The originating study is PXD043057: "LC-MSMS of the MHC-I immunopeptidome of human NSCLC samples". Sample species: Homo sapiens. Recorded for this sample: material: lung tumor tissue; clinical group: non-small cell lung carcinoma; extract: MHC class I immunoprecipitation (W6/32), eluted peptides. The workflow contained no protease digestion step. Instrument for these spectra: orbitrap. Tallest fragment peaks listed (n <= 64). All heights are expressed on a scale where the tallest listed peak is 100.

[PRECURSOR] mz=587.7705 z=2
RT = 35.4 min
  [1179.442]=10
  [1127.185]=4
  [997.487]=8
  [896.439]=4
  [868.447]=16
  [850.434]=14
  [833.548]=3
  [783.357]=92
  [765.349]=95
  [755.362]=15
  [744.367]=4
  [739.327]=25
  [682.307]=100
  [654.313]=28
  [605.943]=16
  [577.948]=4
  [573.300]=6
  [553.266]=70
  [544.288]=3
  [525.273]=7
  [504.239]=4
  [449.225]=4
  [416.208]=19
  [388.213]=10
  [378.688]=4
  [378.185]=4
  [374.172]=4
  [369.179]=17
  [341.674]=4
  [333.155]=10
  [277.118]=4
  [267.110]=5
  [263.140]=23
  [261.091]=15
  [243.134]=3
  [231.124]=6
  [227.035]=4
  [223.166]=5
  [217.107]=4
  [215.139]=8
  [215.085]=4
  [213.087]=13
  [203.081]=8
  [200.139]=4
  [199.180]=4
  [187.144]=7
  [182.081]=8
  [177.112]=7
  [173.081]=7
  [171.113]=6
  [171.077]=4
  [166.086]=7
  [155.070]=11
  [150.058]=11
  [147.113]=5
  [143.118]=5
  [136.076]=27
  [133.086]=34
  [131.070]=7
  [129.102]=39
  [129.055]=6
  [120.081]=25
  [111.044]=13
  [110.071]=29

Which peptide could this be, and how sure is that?
* RQMHETLEM - almost certain

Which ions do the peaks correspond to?
150.058  y(1) +M
416.208  b(3) +RQM
553.266  b(4) +H
682.307  b(5) +E
783.357  b(6) +T
896.439  b(7) +L
261.091  y(2)-H2O
374.172  y(3)-H2O
765.349  b(6)-H2O
504.239  b(8)-H2O++
388.213  a(3)
525.273  a(4)
654.313  a(5)
755.362  a(6)
868.447  a(7)
187.144  TL-CO internal
215.139  TL internal
243.134  LE internal
267.110  HE internal
110.071  imm(H)

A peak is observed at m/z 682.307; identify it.
The peak at m/z 682.307 comes from b(5), that is, the first 5 residues (RQMHE), charge 1+.

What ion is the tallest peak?
The annotation at m/z 682.307 is b(5), which stands for the first 5 residues (RQMHE), charge 1+.

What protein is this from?
Golgin subfamily A member 4 (GOLGA4, Q13439), residues 371 to 379.

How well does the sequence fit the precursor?
Using the theoretical m/z of 587.7708, one obtains an error of -0.5 ppm.